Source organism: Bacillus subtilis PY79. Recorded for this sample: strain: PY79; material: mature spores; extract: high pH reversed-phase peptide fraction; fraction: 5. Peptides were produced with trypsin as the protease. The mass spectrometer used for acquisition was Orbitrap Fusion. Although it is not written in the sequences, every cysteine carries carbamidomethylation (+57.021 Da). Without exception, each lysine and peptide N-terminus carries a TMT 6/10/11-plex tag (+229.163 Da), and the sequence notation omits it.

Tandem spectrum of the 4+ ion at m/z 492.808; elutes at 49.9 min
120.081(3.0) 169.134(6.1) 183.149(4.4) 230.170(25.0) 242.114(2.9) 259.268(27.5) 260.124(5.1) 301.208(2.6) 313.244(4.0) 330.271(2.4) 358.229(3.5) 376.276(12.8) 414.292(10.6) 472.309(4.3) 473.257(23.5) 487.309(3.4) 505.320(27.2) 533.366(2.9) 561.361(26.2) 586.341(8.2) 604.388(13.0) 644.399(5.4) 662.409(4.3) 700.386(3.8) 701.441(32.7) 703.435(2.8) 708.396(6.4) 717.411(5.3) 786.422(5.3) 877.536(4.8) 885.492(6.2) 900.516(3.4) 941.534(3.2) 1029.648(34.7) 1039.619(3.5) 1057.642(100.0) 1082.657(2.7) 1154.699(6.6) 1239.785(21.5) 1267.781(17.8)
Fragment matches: 230.170 [tag ion], 358.229 [b1], 376.276 [y1], 472.309 [internal NK], 473.257 [b2], 487.309 [y2-H2O], 505.320 [y2], 586.341 [b3], 604.388 [y3], 700.386 [b4], 701.441 [y4], 1029.648 [a5], 1057.642 [b5], 1154.699 [b6], 1239.785 [a7], 1267.781 [b7]
Likeliest peptide: QDLNKPLPVEK (firm, 99%)
Modifications: only the fixed ones; Chemical formula: C81[13C]12H157N18[15N]3O24; Theoretical neutral mass: 1967.2024 Da; Bond coverage: 10 of 10; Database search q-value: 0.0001; Protein match: ATP synthase subunit alpha (atpA, P37808); Residues: 422-432; Species: Bacillus subtilis; Order taken from the database: none